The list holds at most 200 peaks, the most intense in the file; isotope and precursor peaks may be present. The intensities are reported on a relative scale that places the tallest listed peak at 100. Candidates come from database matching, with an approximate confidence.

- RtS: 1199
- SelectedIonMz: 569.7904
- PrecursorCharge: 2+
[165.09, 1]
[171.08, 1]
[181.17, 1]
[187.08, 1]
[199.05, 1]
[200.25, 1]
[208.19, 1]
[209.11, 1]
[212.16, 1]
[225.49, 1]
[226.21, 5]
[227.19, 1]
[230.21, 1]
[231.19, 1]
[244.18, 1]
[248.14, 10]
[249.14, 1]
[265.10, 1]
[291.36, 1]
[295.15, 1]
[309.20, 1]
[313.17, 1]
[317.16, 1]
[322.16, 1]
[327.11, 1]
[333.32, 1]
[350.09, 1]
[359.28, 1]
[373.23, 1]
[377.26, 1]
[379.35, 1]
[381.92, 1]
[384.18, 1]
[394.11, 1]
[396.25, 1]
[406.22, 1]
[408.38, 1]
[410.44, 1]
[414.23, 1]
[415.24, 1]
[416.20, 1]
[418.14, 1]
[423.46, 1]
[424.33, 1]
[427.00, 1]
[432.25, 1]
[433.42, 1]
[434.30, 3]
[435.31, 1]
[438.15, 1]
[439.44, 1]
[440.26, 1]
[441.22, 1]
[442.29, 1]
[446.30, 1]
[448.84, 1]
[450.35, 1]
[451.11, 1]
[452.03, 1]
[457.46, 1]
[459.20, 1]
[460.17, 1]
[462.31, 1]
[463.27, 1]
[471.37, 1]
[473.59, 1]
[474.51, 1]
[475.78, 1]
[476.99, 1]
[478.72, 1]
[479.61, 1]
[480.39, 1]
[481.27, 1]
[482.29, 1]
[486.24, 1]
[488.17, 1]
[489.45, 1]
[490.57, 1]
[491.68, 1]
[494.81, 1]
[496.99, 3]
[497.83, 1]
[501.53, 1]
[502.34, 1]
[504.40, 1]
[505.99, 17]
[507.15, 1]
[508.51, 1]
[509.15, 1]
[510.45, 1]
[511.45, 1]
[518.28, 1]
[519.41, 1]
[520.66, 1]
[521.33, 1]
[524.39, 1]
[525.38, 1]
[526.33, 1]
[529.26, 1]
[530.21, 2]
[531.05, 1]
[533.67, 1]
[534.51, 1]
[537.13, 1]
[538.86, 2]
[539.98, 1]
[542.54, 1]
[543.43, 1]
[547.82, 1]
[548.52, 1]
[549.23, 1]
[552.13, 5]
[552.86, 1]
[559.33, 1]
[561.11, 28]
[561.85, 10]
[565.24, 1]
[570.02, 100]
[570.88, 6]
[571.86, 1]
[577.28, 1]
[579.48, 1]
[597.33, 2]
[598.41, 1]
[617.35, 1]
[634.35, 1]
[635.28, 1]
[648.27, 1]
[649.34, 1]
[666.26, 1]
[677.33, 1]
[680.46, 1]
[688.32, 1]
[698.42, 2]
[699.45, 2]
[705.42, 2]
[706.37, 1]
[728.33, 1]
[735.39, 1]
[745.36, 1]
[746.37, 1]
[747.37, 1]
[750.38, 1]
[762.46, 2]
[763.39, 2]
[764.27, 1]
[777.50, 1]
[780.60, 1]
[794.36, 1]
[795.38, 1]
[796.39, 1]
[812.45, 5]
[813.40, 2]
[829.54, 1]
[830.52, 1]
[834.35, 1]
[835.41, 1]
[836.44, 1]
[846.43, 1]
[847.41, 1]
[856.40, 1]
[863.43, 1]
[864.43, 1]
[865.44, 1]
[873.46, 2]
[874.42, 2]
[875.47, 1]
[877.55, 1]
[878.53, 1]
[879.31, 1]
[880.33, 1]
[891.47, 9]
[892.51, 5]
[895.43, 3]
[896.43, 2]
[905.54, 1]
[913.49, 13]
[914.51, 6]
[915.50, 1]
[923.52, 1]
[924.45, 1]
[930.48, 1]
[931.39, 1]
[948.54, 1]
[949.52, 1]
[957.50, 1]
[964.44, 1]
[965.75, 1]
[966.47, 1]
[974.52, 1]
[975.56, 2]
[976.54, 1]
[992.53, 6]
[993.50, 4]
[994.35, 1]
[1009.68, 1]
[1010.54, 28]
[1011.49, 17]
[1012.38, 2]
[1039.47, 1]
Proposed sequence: KPTNTYGETK (confidence 99%)
Modifications: none
Intensity explained: 47%
Precursor neutral mass: 1137.566 Da
Order not fixed by the main ion series: none
Matched peaks: y2 248.14, y4 434.30, y5 597.33, y6 698.42, y7 812.45, y8 913.49, y9 1010.54, y9(2+) 505.99, b2 226.21, b6 705.42, b7 762.46, b8 891.47, b9 992.53, y2-18 230.21, y3-18 359.28, y6-18 680.46, y7-18 794.36, y7-17 795.38, y8-18 895.43, b2-18 208.19, b2-17 209.11, b4-17 424.33, b5-17 525.38, b7-17 745.36, b8-18 873.46, b8-17 874.42, b9-18 974.52, b9-17 975.56, prec-18(2+) 561.11, y4 13C 435.31, b5-17 13C 526.33, y5 13C 598.41, b6 13C 706.37, y7-17 13C 796.39, y7 13C 813.40, b8-17 13C 875.47, b8 13C 892.51, y8 13C 914.51, b9-17 13C 976.54, y9 13C 1011.49

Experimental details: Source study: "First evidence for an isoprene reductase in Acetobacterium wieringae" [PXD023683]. Recorded for this sample: organism: enrichment culture (Acetobacterium wieringae and Comamonas sp.); material: cells; medium: H2/bicarbonate minimal medium; treatment: isoprene; time: 10 days. The proteins had been digested by trypsin. The fragmentation method was HCD, and the measurements were made on Orbitrap Fusion Lumos. Fragment m/z values are accurate only to about 0.5.